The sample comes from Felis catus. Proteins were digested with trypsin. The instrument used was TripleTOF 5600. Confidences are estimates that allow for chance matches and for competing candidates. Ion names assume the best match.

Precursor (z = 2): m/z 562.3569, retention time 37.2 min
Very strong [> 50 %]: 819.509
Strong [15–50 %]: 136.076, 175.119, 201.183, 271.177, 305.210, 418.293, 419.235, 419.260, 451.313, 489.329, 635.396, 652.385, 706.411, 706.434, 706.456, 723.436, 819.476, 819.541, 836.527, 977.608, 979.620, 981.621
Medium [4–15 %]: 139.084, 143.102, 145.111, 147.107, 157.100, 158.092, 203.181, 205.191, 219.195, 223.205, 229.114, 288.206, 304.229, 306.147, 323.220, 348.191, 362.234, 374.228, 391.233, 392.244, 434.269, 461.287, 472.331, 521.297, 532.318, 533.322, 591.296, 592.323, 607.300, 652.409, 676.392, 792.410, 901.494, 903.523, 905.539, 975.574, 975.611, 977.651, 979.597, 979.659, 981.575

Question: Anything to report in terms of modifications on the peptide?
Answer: Yes. Reportable: an iTRAQ 8-plex tag on the N-terminus.

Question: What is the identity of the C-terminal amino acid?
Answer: Arginine, symbol R.

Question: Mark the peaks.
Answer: 175.119 y1 +R; 288.206 y2 +I; 472.331 y4 +AI; 635.396 y5 +Y; 706.434 y6 +A; 418.293 b1 +[iTRAQ8plex]-L; 489.329 b2 +A; 652.409 b3 +Y; 723.436 b4 +A; 836.527 b5 +I; 158.092 y1-NH3; 271.177 y2-NH3; 306.147 int AYA; 419.235 int AYAI; 136.076 Imm-Y

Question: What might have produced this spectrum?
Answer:
1) [iTRAQ8plex]-LAYAIIR: 99%

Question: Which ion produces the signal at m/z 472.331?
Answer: That's y4 at m/z 472.331, in other words the last 4 residues (AIIR), charge 1+.

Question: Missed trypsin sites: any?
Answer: None were missed.

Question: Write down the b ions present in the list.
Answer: b1, b2, b3, b4 and b5.